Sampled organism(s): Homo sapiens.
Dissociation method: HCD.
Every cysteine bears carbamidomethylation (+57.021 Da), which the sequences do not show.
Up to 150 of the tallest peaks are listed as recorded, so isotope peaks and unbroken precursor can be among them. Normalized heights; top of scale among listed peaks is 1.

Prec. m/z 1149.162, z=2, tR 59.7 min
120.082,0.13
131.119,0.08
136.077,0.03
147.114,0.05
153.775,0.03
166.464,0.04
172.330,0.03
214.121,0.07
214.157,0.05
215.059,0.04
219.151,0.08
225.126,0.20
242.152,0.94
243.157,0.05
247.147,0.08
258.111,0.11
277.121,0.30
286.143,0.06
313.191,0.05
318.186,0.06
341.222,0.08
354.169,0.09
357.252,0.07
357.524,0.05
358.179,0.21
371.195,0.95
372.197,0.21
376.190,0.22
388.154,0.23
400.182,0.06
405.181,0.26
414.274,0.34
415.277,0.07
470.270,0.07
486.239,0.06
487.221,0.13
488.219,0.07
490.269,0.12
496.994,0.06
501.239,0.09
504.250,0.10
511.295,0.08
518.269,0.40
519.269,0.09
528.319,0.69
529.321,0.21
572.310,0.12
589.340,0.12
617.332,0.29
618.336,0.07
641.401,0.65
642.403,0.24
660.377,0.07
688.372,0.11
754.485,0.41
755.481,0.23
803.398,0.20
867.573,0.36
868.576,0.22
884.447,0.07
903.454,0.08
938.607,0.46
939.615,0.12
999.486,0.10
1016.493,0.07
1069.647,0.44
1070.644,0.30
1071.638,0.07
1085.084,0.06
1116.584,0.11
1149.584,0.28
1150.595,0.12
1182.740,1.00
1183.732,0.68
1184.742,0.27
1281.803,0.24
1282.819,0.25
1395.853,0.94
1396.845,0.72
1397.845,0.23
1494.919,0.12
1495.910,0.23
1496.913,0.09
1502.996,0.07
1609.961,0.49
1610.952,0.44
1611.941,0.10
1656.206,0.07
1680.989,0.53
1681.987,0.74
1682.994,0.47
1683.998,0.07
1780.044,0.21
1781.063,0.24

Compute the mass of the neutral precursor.
Result 2296.309 Da; calc: (m/z − 1.00728) × 2.

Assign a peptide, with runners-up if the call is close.
LQEFVADVNVLMALIINGPIK (0.99)

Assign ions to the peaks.
147.114 = y1 | 357.252 = y3 | 414.274 = y4 | 528.319 = y5 | 641.401 = y6 | 754.485 = y7 | 867.573 = y8 | 938.607 = y9 | 1069.647 = y10 | 1182.740 = y11 | 1281.803 = y12 | 1395.853 = y13 | 1494.919 = y14 | 1609.961 = y15 | 1680.989 = y16 | 1780.044 = y17 | 242.152 = b2 | 371.195 = b3 | 518.269 = b4 | 617.332 = b5 | 688.372 = b6 | 803.398 = b7 | 511.295 = y5-NH3 | 225.126 = b2-NH3 | 354.169 = b3-NH3 | 501.239 = b4-NH3 | 884.447 = b8-H2O | 999.486 = b9-NH3 | 214.157 = a2 | 490.269 = a4 | 589.340 = a5 | 660.377 = a6 | 214.121 = int(VN) | 219.151 = int(FV-CO) | 247.147 = int(FV) | 258.111 = int(QE) | 277.121 = int(EF) | 286.143 = int(VAD) | 313.191 = int(VNV) | 318.186 = int(FVA) | 341.222 = int(IIN) | 358.179 = int(EFV-H2O) | 376.190 = int(EFV) | 400.182 = int(ADVN) | 405.181 = int(QEF) | 504.250 = int(QEFV) | 120.082 = immonium F | 243.157 = b2 M+1 | 372.197 = b3 M+1 | 415.277 = y4 M+1 | 519.269 = b4 M+1 | 529.321 = y5 M+1 | 618.336 = b5 M+1 | 642.403 = y6 M+1 | 868.576 = y8 M+1 | 939.615 = y9 M+1 | 1070.644 = y10 M+1 | 1071.638 = y10 M+2 | 1396.845 = y13 M+1 | 1397.845 = y13 M+2 | 1610.952 = y15 M+1 | 1681.987 = y16 M+1 | 1682.994 = y16 M+2 | 1683.998 = y16 M+3

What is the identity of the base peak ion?
m/z 1182.740 is labelled y11, which refers to the last 11 residues (LMALIINGPIK), charge 1+.

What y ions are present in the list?
y1, y3, y4, y5, y6, y7, y8, y9, y10, y11, y12, y13, y14, y15, y16 and y17.

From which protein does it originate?
AMP deaminase 2 (AMPD2, Q01433), residues 298 to 318.